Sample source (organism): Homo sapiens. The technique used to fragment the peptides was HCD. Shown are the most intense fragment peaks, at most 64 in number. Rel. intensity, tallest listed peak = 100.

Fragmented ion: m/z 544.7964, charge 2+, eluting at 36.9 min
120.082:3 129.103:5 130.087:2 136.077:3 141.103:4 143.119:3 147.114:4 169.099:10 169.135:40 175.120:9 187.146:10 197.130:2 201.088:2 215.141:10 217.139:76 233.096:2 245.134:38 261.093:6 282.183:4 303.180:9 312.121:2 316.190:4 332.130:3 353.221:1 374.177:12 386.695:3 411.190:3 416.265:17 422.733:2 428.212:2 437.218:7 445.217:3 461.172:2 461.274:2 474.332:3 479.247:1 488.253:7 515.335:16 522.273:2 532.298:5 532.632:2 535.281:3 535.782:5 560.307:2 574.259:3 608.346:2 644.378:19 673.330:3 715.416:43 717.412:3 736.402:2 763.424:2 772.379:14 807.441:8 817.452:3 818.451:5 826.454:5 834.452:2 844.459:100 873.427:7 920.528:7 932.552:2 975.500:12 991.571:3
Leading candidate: LMEAEVLQR
How sure: confident
Competing matches: none close
Formula: C46H81N13O15S
Error: +8.0 ppm
Share of listed intensity explained: 66%
Protein: Kelch-like protein 22 (KLHL22, Q53GT1)
Location: 248-256
Protein's organism: Homo sapiens
Order taken from the database: none
Fragment ions:
y1: 175.120
internal-EA: 201.088
a2: 217.139
internal-ME-CO: 233.096
b2: 245.134
internal-ME: 261.093
y2: 303.180
internal-MEA: 332.130
b3: 374.177
y3: 416.265
y7++: 422.733
b4: 445.217
internal-MEAE: 461.172
y8-H2O++: 479.247
y8++: 488.253
y4: 515.335
b5: 574.259
y5: 644.378
b6: 673.330
y6: 715.416
y7-H2O: 826.454
y7: 844.459
y8: 975.500